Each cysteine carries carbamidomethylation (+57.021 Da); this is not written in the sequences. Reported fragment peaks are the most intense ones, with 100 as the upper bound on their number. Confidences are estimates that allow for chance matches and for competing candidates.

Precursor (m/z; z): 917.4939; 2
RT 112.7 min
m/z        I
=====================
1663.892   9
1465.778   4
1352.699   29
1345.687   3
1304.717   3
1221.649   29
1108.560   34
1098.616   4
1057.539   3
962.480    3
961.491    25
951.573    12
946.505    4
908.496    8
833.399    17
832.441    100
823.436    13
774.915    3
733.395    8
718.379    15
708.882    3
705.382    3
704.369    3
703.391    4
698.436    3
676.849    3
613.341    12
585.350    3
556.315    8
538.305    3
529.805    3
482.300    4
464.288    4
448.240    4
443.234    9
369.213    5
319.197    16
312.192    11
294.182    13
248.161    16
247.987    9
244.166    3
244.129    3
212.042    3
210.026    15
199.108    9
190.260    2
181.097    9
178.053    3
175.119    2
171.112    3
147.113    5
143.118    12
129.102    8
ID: GIPTLMLFKDGNVEATK
Estimated probability: 0.99
Modified residues: none
Chemical formula: C82H136N20O25S
Theoretical neutral mass: 1832.9706 Da
Precursor mass error: +1.4 ppm
Bond coverage: 12 of 16
Protein: Thioredoxin (trxA, Q9X2T1)
Protein's organism: Pseudomonas aeruginosa
Peak assignments: 147.113 is y1 +K, 248.161 is y2 +T, 319.197 is y3 +A, 448.240 is y4 +E, 718.379 is y7 +GNV, 833.399 is y8 +D, 961.491 is y9 +K, 1108.560 is y10 +F, 1221.649 is y11 +L, 1352.699 is y12 +M, 676.849 is y12++, 1465.778 is y13 +L, 733.395 is y13++, 1663.892 is y15 +PT, 832.441 is y15++, 171.112 is b2 +GI, 369.213 is b4 +PT, 482.300 is b5 +L, 613.341 is b6 +M, 129.102 is y1-H2O, 774.915 is y14-H2O++, 823.436 is y15-H2O++, 464.288 is b5-H2O, 1098.616 is b10-H2O, 143.118 is a2, 908.496 is parent-H2O++, 181.097 is internal-PT-H2O, 199.108 is internal-PT, 244.129 is internal-KD, 294.182 is internal-IPT-H2O, 312.192 is internal-IPT, 443.234 is internal-PTLM, 556.315 is internal-PTLML

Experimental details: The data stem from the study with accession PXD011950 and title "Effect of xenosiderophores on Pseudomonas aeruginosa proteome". Sample: Pseudomonas aeruginosa PAO1. The study asks how Pseudomonas aeruginosa changes its proteome when it senses siderophores made by other microbes (xenosiderophores). PAO1 was grown under iron starvation with or without different xenosiderophores, and cell lysates were analysed by shotgun proteomics in biological triplicates. The proteins underwent trypsin digestion. Instrument of acquisition: Q Exactive.